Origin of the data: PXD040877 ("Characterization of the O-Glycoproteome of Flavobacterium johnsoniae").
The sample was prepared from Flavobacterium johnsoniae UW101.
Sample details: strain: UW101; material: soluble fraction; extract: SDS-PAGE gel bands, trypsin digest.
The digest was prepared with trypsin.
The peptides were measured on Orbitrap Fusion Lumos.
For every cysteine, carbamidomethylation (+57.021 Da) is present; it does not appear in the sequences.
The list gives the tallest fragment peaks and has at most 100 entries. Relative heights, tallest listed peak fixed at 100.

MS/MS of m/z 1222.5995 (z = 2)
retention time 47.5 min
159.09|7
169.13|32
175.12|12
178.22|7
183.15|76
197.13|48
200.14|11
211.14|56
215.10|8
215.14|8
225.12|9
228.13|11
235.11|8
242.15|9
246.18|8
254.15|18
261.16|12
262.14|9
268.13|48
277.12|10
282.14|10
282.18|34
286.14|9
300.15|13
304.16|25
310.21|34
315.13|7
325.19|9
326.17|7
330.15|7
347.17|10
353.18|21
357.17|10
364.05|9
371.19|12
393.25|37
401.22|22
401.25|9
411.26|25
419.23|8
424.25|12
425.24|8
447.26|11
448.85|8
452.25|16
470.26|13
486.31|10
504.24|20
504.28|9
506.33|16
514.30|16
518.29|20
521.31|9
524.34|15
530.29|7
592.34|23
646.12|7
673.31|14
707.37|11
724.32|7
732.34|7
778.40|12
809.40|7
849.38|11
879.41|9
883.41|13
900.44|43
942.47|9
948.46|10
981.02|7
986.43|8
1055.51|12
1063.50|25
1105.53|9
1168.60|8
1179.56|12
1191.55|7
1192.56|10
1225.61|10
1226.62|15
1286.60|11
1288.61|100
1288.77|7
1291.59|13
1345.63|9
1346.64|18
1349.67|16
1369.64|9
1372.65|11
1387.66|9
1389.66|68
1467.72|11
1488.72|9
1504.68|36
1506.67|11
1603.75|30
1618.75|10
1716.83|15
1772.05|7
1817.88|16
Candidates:
* ELGAVENIEVVDIDVTDDASVNK | high, 90%
Precursor mass error: -5.0 ppm | Bonds covered: 10 of 22 | Protein: Short-chain dehydrogenase/reductase SDR (Fjoh_3192, A5FF05) | Location: 46-68 | Protein's organism: Flavobacterium johnsoniae | Measured neutral mass: 2443.184 Da
Fragment assignments: {"y10+": 1063.50, "b4-H2O+": 353.18, "y5+": 518.29, "b5-H2O+": 452.25, "b5+": 470.26, "b3+": 300.15, "y12+": 1291.59, "b4+": 371.19, "y2+": 261.16, "y4+": 447.26, "y13-H2O+": 1372.65, "y8+": 849.38, "y9+": 948.46, "b3-H2O+": 282.14, "b2-H2O+": 225.12, "a2+": 215.14, "b8-NH3+": 809.40}
Probable second peptide in the scan: FGIPVLTLVDTPGAYPGLEAEER, 2+, precursor 1222.63. Ions: y1+ 175.12, y2+ 304.16, y4+ 504.24, b5+ 514.30, y8+ 900.44, y11+ 1191.55, y12+ 1288.61, y13+ 1389.66, y14+ 1504.68, y15+ 1603.75, y16+ 1716.83, y17+ 1817.88